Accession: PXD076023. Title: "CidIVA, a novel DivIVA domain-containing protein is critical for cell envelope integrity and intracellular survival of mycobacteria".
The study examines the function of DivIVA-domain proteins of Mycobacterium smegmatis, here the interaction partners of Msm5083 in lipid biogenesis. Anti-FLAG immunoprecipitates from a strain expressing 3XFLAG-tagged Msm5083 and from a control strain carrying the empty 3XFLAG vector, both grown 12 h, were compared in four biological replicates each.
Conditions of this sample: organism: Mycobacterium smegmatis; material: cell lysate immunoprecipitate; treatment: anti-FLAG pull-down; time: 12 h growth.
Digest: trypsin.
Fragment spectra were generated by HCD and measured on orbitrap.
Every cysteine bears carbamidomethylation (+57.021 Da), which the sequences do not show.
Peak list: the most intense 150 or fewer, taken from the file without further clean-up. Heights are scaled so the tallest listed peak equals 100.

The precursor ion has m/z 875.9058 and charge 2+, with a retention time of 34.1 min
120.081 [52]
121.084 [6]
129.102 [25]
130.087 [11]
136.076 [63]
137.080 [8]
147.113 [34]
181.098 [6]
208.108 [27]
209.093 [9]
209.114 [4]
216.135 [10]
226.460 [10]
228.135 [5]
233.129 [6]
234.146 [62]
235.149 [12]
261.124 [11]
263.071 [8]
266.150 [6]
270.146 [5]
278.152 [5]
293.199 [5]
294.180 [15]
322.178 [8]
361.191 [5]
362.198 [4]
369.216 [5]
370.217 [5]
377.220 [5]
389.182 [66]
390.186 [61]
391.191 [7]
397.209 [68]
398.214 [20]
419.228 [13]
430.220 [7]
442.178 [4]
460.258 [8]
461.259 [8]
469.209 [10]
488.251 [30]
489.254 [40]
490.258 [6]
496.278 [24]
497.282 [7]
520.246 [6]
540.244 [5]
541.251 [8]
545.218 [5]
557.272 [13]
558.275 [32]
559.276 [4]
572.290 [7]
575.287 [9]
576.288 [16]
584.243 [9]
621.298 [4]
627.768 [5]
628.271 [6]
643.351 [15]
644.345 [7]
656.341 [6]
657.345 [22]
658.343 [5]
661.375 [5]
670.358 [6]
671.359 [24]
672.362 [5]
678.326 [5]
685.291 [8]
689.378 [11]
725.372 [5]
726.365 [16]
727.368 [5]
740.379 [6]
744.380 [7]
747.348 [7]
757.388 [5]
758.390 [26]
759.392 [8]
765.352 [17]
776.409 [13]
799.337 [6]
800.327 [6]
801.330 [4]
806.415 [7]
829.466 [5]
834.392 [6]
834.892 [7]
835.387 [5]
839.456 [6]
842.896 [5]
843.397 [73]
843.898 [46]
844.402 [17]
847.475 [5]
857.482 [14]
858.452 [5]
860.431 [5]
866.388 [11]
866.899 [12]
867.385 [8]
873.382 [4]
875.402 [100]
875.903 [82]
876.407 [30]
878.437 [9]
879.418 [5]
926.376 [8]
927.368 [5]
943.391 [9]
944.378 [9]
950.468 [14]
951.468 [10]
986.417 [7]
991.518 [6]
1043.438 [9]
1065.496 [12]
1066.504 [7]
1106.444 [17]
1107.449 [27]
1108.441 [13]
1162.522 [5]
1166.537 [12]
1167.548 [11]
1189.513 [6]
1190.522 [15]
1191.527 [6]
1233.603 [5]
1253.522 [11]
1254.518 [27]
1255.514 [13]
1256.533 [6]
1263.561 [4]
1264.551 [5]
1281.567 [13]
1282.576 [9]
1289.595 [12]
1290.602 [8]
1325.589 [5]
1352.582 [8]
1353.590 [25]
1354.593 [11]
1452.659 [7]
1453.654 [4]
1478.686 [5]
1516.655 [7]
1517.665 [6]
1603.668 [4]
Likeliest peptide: QPIMDTDGSYFVYSK, probability 0.99
Mods: none
Calculated monoisotopic mass: 1749.7920 Da
Matched intensity: 33%
Precursor neutral mass: 1749.797 Da
Specificity: one end was not made by the enzyme
Order not fixed by the main ion series: Q1-M4, G8-S9
Annotated peaks: 120.081: imm F, 121.084: imm F iso1, 129.102: y1-H2O, 130.087: y1-NH3, 136.076: imm Y, 137.080: imm Y iso1, 147.113: y1, 208.108: b2-H2O, 209.093: b2-NH3, 209.114: b2-H2O iso1, 216.135: y2-H2O, 234.146: y2, 235.149: y2 iso1, 322.178: b3-NH3, 397.209: y3, 398.214: y3 iso1, 496.278: y4, 497.282: y4 iso1, 643.351: y5, 806.415: y6, 875.903: p^2+, 876.407: p^2+ iso1, 950.468: y8, 951.468: y8 iso1, 1065.496: y9, 1066.504: y9 iso1, 1166.537: y10, 1167.548: y10 iso1, 1263.561: y11-H2O, 1264.551: y11-NH3, 1281.567: y11, 1282.576: y11 iso1